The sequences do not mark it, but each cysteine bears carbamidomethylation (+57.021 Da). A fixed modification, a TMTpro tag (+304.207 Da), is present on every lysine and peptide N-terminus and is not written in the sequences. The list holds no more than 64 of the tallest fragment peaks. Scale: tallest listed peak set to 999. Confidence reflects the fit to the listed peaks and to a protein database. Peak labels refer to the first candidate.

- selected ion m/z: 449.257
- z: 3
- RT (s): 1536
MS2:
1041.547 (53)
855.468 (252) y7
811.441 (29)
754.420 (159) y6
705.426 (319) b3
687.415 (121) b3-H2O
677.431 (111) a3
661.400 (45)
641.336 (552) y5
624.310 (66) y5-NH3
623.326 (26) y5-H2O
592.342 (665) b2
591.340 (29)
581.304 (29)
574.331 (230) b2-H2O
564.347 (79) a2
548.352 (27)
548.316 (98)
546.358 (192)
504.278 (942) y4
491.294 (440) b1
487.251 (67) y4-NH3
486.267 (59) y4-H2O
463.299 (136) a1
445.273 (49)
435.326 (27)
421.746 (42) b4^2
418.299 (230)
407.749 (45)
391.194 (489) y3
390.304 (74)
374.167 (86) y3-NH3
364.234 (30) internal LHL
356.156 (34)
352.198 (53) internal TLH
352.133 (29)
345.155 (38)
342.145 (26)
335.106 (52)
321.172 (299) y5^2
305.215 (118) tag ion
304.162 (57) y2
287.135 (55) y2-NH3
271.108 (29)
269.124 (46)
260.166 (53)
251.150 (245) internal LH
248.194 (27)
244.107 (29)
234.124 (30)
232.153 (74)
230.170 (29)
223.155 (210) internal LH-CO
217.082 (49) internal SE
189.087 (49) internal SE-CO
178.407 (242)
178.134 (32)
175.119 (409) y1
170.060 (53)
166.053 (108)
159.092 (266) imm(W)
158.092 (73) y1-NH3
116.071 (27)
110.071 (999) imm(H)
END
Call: WTLHLSER
Est. probability: 0.99
Not ruled out: n/a
Modifications: only the fixed ones
Calculated monoisotopic mass: 1344.7475 Da
Bonds covered: 7 of 7
From protein: Alpha/beta hydrolase domain-containing protein 17B (ABHD17B, Q5VST6)
Precursor neutral mass: 1344.749 Da

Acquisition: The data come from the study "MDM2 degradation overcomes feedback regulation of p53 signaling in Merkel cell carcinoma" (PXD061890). Organism: Homo sapiens. Digestion: trypsin. The measurements used Orbitrap Fusion Lumos as the mass spectrometer and HCD for fragmentation.